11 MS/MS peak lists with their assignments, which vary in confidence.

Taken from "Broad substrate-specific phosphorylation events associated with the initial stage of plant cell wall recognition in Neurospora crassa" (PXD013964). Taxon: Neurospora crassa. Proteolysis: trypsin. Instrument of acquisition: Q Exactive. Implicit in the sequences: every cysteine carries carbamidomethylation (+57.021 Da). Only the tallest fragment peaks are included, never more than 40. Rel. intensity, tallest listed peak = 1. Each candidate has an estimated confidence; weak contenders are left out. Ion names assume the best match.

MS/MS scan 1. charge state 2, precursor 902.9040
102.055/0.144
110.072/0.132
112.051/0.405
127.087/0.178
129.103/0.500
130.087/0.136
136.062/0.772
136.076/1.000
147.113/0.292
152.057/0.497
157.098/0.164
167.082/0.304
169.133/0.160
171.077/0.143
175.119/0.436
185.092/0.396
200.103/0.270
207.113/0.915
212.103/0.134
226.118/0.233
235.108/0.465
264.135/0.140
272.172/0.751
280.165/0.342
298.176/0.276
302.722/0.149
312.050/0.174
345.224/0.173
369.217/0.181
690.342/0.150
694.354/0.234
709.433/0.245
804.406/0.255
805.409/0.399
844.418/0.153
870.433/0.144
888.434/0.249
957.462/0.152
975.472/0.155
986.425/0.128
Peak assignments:
m/z 102.06: imm. E
m/z 129.10: y1-H2O
m/z 130.09: y1-NH3
m/z 136.08: imm. Y
m/z 147.11: y1
m/z 207.11: a2
m/z 235.11: b2
m/z 280.17: int(PSL-H2O)
m/z 298.18: int(PSL)
m/z 690.34: y7-H3PO4
m/z 888.43: y9-H3PO4
m/z 975.47: y10-H3PO4
m/z 986.43: y9
Suggested sequence: AYEPSLASPTSGS[+79.9663]QTTK - 0.40; or AYEPSLASPTS[+79.9663]GSQTTK - 0.20; or AYEPSLASPTSGSQT[+79.9663]TK - 0.15; or AYEPSLASPTSGSQTT[+79.9663]K - 0.05
These differ only in where the modification sits.
Observed mass: 1803.793 Da

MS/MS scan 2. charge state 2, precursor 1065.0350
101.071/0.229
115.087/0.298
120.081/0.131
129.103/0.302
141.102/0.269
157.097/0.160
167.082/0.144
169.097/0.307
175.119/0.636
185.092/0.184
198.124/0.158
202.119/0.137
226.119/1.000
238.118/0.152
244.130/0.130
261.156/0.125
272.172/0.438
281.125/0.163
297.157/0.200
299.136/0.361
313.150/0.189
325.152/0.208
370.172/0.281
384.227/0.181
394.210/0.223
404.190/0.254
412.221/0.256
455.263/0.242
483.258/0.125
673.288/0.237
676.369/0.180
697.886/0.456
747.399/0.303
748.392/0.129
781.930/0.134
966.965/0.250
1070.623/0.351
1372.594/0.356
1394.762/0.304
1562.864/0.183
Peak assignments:
m/z 101.07: imm. Q
m/z 129.10: a2
m/z 157.10: b2
m/z 175.12: y1
m/z 226.12: b3-H2O
m/z 244.13: b3
m/z 297.16: int(QPA)
m/z 313.15: int(SPQ)
m/z 394.21: int(PQPA)
m/z 412.22: int(VSPQ)
m/z 676.37: y6
m/z 697.89: y14-H3PO4(2+)
m/z 747.40: y7
m/z 781.93: y16-H3PO4(2+)
m/z 1070.62: y10
m/z 1394.76: y14-H3PO4
m/z 1562.86: y16-H3PO4
Suggested sequence: GVSPQPAPSAS[+79.9663]PLLASATIER - 0.70; or GVSPQPAPS[+79.9663]ASPLLASATIER - 0.20
These differ only in where the modification sits.
Observed mass: 2128.055 Da

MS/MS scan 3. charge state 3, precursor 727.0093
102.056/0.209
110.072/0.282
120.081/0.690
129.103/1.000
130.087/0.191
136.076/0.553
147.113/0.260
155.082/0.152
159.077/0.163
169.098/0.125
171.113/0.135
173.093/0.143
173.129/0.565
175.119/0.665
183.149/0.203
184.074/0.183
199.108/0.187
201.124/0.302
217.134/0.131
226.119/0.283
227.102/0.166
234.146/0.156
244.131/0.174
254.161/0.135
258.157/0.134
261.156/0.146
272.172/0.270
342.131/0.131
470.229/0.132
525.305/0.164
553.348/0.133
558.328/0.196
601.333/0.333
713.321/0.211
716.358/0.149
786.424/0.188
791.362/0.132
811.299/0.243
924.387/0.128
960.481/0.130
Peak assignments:
m/z 102.06: imm. E
m/z 129.10: y1-H2O
m/z 130.09: y1-NH3
m/z 147.11: y1
m/z 244.13: y2-NH3
m/z 258.16: b2
m/z 261.16: y2
m/z 342.13: int(PED)
m/z 470.23: int(PEDK)
m/z 558.33: y5
m/z 713.32: b6-H3PO4
m/z 786.42: y7
m/z 811.30: b6
m/z 924.39: b7
Suggested sequence: RTT[+79.9663]EQDIPEDKPMPTVNK - 0.75; or RT[+79.9663]TEQDIPEDKPMPTVNK - 0.15
These differ only in where the modification sits.
Observed mass: 2178.006 Da

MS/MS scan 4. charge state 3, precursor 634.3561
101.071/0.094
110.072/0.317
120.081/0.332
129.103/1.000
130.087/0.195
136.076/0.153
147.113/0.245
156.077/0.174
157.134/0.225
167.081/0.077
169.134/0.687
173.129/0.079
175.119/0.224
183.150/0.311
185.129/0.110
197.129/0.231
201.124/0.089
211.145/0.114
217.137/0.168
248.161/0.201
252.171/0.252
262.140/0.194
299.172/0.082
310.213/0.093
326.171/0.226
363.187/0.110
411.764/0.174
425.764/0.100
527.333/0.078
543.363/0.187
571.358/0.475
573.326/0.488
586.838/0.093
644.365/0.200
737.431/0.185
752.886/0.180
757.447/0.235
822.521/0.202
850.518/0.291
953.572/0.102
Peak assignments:
m/z 129.10: y1-H2O
m/z 130.09: y1-NH3
m/z 147.11: y1
m/z 248.16: y2
m/z 310.21: int(LPV)
m/z 326.17: int(PLD)
m/z 363.19: y3
m/z 425.76: b8-H3PO4(2+)
m/z 543.36: a5
m/z 571.36: b5
m/z 573.33: y5
m/z 644.37: y6
m/z 737.43: b7-H3PO4
m/z 757.45: y7
m/z 850.52: b8-H3PO4
m/z 953.57: y9
Suggested sequence: RLTTVPS[+79.9663]LPVLAPLDTK - 0.99
Molecular formula: C83H146N21O27P
Precursor error: +1.6 ppm
Matched intensity: 48%
Bond coverage: 8 of 16
Observed mass: 1900.046 Da
Order taken from the database: R1-V5, P6-L8, P9-V10, P13-L14

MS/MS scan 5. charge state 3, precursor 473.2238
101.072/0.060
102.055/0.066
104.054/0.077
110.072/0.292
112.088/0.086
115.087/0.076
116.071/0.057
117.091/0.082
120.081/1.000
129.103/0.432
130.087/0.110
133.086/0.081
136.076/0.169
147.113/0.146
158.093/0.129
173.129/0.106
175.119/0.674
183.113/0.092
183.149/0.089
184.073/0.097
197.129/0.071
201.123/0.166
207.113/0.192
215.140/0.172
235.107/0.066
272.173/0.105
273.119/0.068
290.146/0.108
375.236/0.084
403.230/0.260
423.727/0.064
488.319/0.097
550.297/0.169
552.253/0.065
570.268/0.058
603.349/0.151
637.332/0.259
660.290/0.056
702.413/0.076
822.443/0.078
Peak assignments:
m/z 104.05: imm. M
m/z 112.09: imm. R-NH3
m/z 120.08: imm. F
m/z 133.09: b3-H2O(2+)
m/z 158.09: y1-NH3
m/z 173.13: int(LS-CO)
m/z 175.12: y1
m/z 183.11: int(LS-H2O)
m/z 201.12: int(LS)
m/z 207.11: int(SF-CO)
m/z 235.11: int(SF)
m/z 273.12: y2-NH3
m/z 290.15: y2
m/z 403.23: y3
m/z 550.30: y4
m/z 570.27: b6-H3PO4
m/z 637.33: y5
Suggested sequence: KPGSMS[+79.9663]LSFLDR - 0.65; or KPGS[+79.9663]MSLSFLDR - 0.35
These differ only in where the modification sits.
Observed mass: 1416.650 Da

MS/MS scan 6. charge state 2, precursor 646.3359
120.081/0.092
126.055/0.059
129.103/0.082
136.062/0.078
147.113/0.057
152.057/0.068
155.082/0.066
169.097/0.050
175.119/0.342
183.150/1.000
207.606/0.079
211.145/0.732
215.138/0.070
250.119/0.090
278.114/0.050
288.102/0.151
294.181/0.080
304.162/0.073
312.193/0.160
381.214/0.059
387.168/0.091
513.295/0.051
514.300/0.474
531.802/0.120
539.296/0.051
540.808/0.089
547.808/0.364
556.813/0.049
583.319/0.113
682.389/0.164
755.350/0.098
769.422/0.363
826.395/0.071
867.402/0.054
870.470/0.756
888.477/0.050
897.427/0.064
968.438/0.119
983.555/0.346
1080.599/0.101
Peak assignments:
m/z 175.12: y1
m/z 183.15: a2
m/z 211.15: b2
m/z 215.14: int(LT)
m/z 294.18: int(PLT-H2O)
m/z 304.16: y2
m/z 312.19: int(PLT)
m/z 514.30: y4
m/z 540.81: y10-H3PO4(2+)
m/z 583.32: y5-H3PO4
m/z 682.39: y6-H3PO4
m/z 769.42: y7-H3PO4
m/z 867.40: y7
m/z 870.47: y8-H3PO4
m/z 968.44: y8
m/z 983.56: y9-H3PO4
m/z 1080.60: y10-H3PO4
Suggested sequence: IPLTSVS[+79.9663]PIER - 0.99
Molecular formula: C54H95N14O20P
Precursor error: -0.9 ppm
Matched intensity: 72%
Bond coverage: 6 of 10
Observed mass: 1290.657 Da
Order taken from the database: I1-P2, S5-S7, P8-I9

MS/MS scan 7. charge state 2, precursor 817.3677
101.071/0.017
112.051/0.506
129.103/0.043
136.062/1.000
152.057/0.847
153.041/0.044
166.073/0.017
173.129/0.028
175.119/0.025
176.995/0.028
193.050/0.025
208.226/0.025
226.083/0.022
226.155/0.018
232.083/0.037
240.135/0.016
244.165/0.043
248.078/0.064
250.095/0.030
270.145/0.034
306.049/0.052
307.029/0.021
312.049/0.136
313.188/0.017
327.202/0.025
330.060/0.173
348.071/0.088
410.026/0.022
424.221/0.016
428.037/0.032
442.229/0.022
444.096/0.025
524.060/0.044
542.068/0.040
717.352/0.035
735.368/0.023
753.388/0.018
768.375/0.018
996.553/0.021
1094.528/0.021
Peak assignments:
m/z 101.07: imm. Q
m/z 129.10: y1-H2O
m/z 226.16: y2-H2O
m/z 244.17: y2
m/z 270.15: b3-H3PO4
m/z 327.20: y3-H3PO4
m/z 442.23: b5-H3PO4
m/z 768.38: parent-H3PO4(2+)
m/z 996.55: y10-H3PO4
m/z 1094.53: y10
Suggested sequence: S[+79.9663]LSATPAQSASKT[+79.9663]PK - 0.65; or S[+79.9663]LSATPAQSAS[+79.9663]KTPK - 0.10; or S[+79.9663]LSATPAQS[+79.9663]ASKTPK - 0.05; or SLS[+79.9663]ATPAQSASKT[+79.9663]PK - 0.05
These differ only in where the modification sits.
Observed mass: 1632.721 Da

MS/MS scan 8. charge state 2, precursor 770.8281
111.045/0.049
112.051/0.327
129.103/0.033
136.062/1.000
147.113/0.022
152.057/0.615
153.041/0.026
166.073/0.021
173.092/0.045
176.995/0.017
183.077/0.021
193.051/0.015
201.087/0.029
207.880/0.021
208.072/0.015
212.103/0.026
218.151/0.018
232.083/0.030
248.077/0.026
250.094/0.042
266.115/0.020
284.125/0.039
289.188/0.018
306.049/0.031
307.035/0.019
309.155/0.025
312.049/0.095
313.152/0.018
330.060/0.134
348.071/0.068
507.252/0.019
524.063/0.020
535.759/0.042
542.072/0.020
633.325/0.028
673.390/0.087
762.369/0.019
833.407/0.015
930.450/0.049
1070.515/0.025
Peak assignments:
m/z 129.10: y1-H2O
m/z 147.11: y1
m/z 173.09: a2
m/z 183.08: b2-H2O
m/z 201.09: b2
m/z 218.15: y2
m/z 284.13: b3-H2O
m/z 289.19: y3
m/z 507.25: y10-H3PO4(2+)
m/z 535.76: y11-H3PO4(2+)
m/z 633.33: y6
m/z 762.37: y7
m/z 833.41: y8
m/z 930.45: y9
m/z 1070.52: y11-H3PO4
Suggested sequence: EATAGT[+79.9663]PAESQEAAK - 0.90
Molecular formula: C59H98N17O29P
Precursor error: -2.4 ppm
Matched intensity: 13%
Bond coverage: 8 of 14
Observed mass: 1539.642 Da
Order taken from the database: E1-A2, T3-T6, S10-E12

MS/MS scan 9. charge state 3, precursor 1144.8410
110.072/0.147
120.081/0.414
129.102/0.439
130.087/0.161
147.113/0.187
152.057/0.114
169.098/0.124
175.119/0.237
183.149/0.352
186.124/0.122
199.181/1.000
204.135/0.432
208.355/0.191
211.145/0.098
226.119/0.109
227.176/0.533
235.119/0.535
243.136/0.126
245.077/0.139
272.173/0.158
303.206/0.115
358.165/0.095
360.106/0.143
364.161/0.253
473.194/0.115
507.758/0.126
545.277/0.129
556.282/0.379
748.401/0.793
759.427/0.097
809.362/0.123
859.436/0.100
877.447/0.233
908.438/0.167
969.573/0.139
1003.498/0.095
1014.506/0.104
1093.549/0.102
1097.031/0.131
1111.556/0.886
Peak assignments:
m/z 110.07: imm. H
m/z 120.08: imm. F
m/z 129.10: y1-H2O
m/z 130.09: y1-NH3
m/z 147.11: y1
m/z 183.15: int(PI-CO)
m/z 186.12: y2-H2O
m/z 199.18: a2
m/z 204.14: y2
m/z 211.15: int(PI)
m/z 227.18: b2
m/z 235.12: int(PH)
m/z 243.14: int(LE)
m/z 245.08: int(ED)
m/z 303.21: y3
m/z 358.17: int(LED)
m/z 360.11: int(EDD)
m/z 364.16: int(PHE)
m/z 507.76: y9(2+)
m/z 545.28: int(PSNFV)
m/z 556.28: y10(2+)
m/z 748.40: y7
m/z 859.44: y8-H2O
m/z 877.45: y8
m/z 1003.50: y18-H3PO4(2+)
m/z 1014.51: y9
m/z 1093.55: y10-H2O
m/z 1111.56: y10
Suggested sequence: ILEDDEDELAGERS[+79.9663]ESENPIPHEPSNFVGK - 0.45; or ILEDDEDELAGERSES[+79.9663]ENPIPHEPSNFVGK - 0.45
These differ only in where the modification sits.
Observed mass: 3431.501 Da

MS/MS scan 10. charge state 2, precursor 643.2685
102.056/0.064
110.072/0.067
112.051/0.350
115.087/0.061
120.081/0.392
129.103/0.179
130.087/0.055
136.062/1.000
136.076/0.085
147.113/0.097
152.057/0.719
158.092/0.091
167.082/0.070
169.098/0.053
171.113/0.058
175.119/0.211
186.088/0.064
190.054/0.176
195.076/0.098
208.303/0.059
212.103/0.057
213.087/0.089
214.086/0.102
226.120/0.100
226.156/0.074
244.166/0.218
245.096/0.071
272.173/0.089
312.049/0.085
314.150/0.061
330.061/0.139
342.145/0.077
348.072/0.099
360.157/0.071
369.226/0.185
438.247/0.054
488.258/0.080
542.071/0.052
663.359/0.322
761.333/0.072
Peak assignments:
m/z 102.06: a1
m/z 120.08: imm. F
m/z 158.09: y1-NH3
m/z 175.12: y1
m/z 213.09: b2-H2O
m/z 272.17: y2
m/z 360.16: b3-H2O
m/z 369.23: y3
m/z 438.25: y4-H3PO4
m/z 663.36: y6-H3PO4
m/z 761.33: y6
Suggested sequence: ETFM[+15.9949]PQS[+79.9663]PPR - 0.99
Molecular formula: C52H81N14O20PS
Precursor error: +1.1 ppm
Matched intensity: 27%
Bond coverage: 4 of 9
Observed mass: 1284.522 Da
Order taken from the database: E1-M4, P5-S7

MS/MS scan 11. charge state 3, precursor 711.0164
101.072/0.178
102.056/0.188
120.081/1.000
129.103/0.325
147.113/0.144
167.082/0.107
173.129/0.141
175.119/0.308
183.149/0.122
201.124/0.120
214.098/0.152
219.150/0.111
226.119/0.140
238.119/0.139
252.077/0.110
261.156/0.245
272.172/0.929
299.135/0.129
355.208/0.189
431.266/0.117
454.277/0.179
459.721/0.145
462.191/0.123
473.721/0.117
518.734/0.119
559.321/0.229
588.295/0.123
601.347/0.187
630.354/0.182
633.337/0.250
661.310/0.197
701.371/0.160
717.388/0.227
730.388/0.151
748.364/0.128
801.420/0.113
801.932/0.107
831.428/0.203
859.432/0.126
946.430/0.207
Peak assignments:
m/z 101.07: imm. Q
m/z 120.08: imm. F
m/z 129.10: y1-H2O
m/z 147.11: y1
m/z 183.15: a2
m/z 226.12: int(APG)
m/z 261.16: y2
m/z 431.27: y4
m/z 518.73: b10-H2O(2+)
m/z 559.32: y6
m/z 630.35: y7
m/z 701.37: b7-H3PO4
m/z 717.39: y8
m/z 831.43: y9
Suggested sequence: IPAQHT[+79.9663]APGTFVNSAGAGLNK - 0.60; or IPAQHTAPGT[+79.9663]FVNSAGAGLNK - 0.30
These differ only in where the modification sits.
Observed mass: 2130.027 Da